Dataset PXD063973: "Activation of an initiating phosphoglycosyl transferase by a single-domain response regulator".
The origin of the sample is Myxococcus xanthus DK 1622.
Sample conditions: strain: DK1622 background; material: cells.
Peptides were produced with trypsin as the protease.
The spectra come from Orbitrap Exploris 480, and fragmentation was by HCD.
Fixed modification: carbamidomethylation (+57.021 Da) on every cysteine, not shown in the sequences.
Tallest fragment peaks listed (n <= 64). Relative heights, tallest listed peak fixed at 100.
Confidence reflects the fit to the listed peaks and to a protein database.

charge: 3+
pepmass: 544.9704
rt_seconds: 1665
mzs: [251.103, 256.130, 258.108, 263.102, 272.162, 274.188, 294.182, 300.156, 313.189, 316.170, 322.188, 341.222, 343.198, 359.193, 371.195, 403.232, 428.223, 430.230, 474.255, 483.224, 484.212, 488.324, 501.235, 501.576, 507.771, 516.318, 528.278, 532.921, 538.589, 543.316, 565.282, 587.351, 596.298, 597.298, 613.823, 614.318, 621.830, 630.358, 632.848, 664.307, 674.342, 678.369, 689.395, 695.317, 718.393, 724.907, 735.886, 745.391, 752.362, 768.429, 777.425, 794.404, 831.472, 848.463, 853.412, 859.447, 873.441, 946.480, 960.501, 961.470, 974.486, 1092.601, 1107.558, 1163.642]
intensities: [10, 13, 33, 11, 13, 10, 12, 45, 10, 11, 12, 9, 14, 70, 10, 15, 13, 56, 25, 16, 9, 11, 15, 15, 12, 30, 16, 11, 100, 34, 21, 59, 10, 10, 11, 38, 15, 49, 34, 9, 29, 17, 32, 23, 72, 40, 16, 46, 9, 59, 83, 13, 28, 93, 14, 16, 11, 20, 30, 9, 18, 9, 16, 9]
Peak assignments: 256.130 = b3, 613.823 = b12(2+), 632.848 = y11(2+), 689.395 = y12(2+), 724.907 = y13(2+), 768.429 = y14(2+), 1092.601 = y9, 1163.642 = y10
What it could be:
1. PSALTASEIREAFLK - 90%
Chemical formula: C73H121N19O23
Theoretical neutral mass: 1631.8883 Da
Precursor mass error: +0.7 ppm
Matched intensity: 13%
From protein: Alanine--tRNA ligase (alaS, Q1D084)
Species: Myxococcus xanthus
Observed mass: 1631.889 Da
Likely also present: GAELMALVER (2+), giving 258.108 = b3, 371.195 = b4, 403.232 = y3, 516.318 = y4, 587.351 = y5, 718.393 = y6, 831.472 = y7